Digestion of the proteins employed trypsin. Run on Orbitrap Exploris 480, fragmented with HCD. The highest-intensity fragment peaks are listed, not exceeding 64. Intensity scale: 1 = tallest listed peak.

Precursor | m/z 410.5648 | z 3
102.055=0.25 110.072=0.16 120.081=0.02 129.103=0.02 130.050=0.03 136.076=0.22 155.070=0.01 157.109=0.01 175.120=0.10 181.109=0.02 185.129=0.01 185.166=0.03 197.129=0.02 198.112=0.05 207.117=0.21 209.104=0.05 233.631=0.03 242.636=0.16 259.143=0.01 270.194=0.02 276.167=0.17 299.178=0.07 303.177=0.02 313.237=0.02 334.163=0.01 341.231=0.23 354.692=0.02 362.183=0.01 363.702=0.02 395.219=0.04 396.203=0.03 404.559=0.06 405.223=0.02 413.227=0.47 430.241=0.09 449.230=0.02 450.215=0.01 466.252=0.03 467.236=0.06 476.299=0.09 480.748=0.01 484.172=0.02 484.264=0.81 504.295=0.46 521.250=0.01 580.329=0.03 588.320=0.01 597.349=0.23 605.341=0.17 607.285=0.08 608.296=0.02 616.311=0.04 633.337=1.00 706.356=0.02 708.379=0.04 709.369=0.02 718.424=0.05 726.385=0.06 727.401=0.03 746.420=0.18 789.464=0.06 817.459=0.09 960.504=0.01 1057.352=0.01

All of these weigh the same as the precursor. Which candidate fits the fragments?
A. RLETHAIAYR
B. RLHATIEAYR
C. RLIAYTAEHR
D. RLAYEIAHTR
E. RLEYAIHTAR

Candidate D.

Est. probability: 0.99
Fragment ions: 102.055 [imm E], 110.072 [imm H], 136.076 [imm Y], 157.109 [y1-H2O], 175.120 [y1], 181.109 [int(AH-CO)], 185.129 [int(LA)], 198.112 [y3-H2O^2+], 207.117 [y3^2+], 209.104 [int(AH)], 233.631 [y4-H2O^2+], 242.636 [y4^2+], 259.143 [y2-NH3], 270.194 [b2], 276.167 [y2], 299.178 [y5^2+], 313.237 [a3], 341.231 [b3], 354.692 [y6-H2O^2+], 363.702 [y6^2+], 395.219 [y3-H2O], 396.203 [y3-NH3], 404.559 [parent-H2O^3+], 413.227 [y3], 466.252 [y4-H2O], 467.236 [y4-NH3], 476.299 [a4], 480.748 [y8^2+], 484.264 [y4], 504.295 [b4], 597.349 [y5], 605.341 [a5], 616.311 [b5-NH3], 633.337 [b5], 708.379 [y6-H2O], 709.369 [y6-NH3], 718.424 [a6], 726.385 [y6], 746.420 [b6], 789.464 [a7], 817.459 [b7]